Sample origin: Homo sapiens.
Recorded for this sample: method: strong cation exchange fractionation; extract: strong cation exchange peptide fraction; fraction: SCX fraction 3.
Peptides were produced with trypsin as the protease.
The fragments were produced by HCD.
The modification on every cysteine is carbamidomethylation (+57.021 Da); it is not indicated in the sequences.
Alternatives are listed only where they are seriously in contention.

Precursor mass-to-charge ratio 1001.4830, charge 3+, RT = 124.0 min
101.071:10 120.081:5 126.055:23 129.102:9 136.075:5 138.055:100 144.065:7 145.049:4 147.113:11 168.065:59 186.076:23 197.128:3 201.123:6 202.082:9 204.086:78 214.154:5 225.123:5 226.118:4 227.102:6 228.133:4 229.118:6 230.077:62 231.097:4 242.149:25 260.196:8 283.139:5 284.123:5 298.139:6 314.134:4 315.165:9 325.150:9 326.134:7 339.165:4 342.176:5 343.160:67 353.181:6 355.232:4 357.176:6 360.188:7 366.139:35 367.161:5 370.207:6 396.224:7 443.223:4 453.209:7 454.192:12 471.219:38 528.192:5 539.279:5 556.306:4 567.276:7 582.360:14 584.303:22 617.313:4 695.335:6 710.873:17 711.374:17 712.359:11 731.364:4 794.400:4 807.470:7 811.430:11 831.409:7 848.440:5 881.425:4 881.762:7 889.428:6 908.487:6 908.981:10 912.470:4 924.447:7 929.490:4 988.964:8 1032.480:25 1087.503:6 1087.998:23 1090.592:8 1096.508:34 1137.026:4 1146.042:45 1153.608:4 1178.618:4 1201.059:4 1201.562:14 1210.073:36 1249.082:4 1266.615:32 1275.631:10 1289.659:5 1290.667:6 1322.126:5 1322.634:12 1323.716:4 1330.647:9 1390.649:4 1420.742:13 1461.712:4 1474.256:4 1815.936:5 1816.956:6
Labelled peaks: 343.160 = b3+; 230.077 = b2+; 1146.042 = y20++; 471.219 = b4+; 1210.073 = y21++; 1096.508 = y19++; 1266.615 = y22++; 242.149 = internal LQ; 1032.480 = y18++; 1087.998 = y19-NH3++; 584.303 = b5+; 1201.562 = y21-NH3++; 454.192 = b4-NH3+; 1322.634 = y23-NH3++ iso1; 147.113 = y1+; 712.359 = b6+; 811.430 = b7+; 1275.631 = y10+; 101.071 = immonium Q; 315.165 = a3+; 1330.647 = y23++; 202.082 = a2+; 325.150 = b3-H2O+; 129.102 = y1-H2O+; 988.964 = y17++; 260.196 = y2+; 924.447 = y16++; 831.409 = y14++; 326.134 = b3-NH3+; 567.276 = b5-NH3+; 453.209 = b4-H2O+; 695.335 = b6-NH3+; 370.207 = internal QLQ; 201.123 = internal SL; 229.118 = internal DL; 1087.503 = y19-H2O++; 357.176 = internal DLQ; 214.154 = internal LQ-CO; 1322.126 = y23-NH3++; 1201.059 = y21-H2O++; 794.400 = b7-NH3+; 929.490 = y7-NH3+; 228.133 = internal QV; 355.232 = internal LQL; 556.306 = a5+; 443.223 = a4+; 1390.649 = y11+
Peptide: NDLQLQVQSEADSLADAEERCEQLIK - 99%
Formula: C123H204N36O49S | Monoisotopic mass: 3001.4299 Da | Precursor error: -0.9 ppm | Intensity explained: 53% | Bonds covered: 14 of 25 | Protein match: Myosin-8 (MYH8, P13535) | Protein's organism: Homo sapiens | Precursor neutral mass: 3001.427 Da